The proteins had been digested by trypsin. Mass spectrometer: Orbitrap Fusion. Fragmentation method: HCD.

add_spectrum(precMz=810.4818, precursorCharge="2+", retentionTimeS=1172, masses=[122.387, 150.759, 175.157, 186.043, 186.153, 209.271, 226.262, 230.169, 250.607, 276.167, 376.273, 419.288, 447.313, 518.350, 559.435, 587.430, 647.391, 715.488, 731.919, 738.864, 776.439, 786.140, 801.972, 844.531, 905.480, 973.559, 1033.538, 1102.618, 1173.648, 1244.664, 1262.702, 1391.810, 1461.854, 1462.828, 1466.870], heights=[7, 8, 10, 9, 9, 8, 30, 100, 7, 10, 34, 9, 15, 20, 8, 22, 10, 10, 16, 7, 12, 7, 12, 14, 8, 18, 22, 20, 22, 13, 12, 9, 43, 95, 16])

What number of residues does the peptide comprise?
8 residues in total.

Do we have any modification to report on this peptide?
Yes. Reportable: a TMT 6/10/11-plex tag on the N-terminus, a TMT 6/10/11-plex tag on K1 and a TMT 6/10/11-plex tag on K8.

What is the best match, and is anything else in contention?
[TMT6plex]-K[TMT6plex]QEEEAAK[TMT6plex] - 99%

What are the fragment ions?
[(230.169, "tag ion"), (376.273, "y1"), (447.313, "y2"), (518.350, "y3"), (559.435, "a1"), (587.430, "b1"), (647.391, "y4"), (715.488, "b2"), (776.439, "y5"), (801.972, "parent-NH3^2+"), (844.531, "b3"), (905.480, "y6"), (1033.538, "y7"), (1102.618, "b5"), (1173.648, "b6")]

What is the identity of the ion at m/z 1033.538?
The signal at m/z 1033.538 is annotated y7: the last 7 residues (QEEEAAK), charge 1+.